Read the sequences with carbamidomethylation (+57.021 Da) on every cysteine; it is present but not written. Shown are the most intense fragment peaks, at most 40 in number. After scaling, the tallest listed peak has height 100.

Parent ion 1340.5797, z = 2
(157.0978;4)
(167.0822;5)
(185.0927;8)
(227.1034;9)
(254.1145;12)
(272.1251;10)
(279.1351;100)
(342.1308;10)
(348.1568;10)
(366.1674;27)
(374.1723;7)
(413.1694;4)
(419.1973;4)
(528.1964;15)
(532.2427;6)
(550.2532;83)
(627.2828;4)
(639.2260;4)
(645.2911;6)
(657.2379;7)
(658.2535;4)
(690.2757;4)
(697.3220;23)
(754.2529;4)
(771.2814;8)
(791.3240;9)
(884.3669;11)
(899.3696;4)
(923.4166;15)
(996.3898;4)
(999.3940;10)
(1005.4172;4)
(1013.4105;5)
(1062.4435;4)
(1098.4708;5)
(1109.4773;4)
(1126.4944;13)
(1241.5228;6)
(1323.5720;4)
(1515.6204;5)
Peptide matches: {"LEPEDADENIDVTSNDPEFPSSPY": "fairly high, 90%"}
PTMs: none
Molecular formula: C115H166N26O48
Share of listed intensity explained: 84%
Bonds covered: 9 of 23
From protein: Photoreceptor-specific nuclear receptor (NR2E3, Q9Y5X4)
Residues: 186-209
Order not fixed by the main ion series: L1-E8, V12-D16, P17-E18, P20-S21, P23-Y24
What each peak is:
| m/z | ion |
|---|---|
| 157.0978 | internal PS-CO |
| 167.0822 | internal PS-H2O |
| 185.0927 | internal PS |
| 227.1034 | internal EP |
| 254.1145 | internal PSS-H2O |
| 272.1251 | internal PSS |
| 279.1351 | y2 |
| 342.1308 | internal PED |
| 348.1568 | y3-H2O |
| 366.1674 | y3 |
| 374.1723 | internal PEF |
| 413.1694 | internal PEDA |
| 419.1973 | internal FPSS |
| 528.1964 | internal PEDAD |
| 532.2427 | y5-H2O |
| 550.2532 | y5 |
| 645.2911 | internal PEFPSS |
| 657.2379 | internal PEDADE |
| 697.3220 | y6 |
| 899.3696 | b8 |
| 923.4166 | y8 |
| 996.3898 | b9-NH3 |
| 1013.4105 | b9 |
| 1109.4773 | b10-NH3 |
| 1126.4944 | b10 |
| 1241.5228 | b11 |
| 1323.5720 | b12-NH3 |

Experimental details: Sample: Homo sapiens. The method of fragmentation was HCD.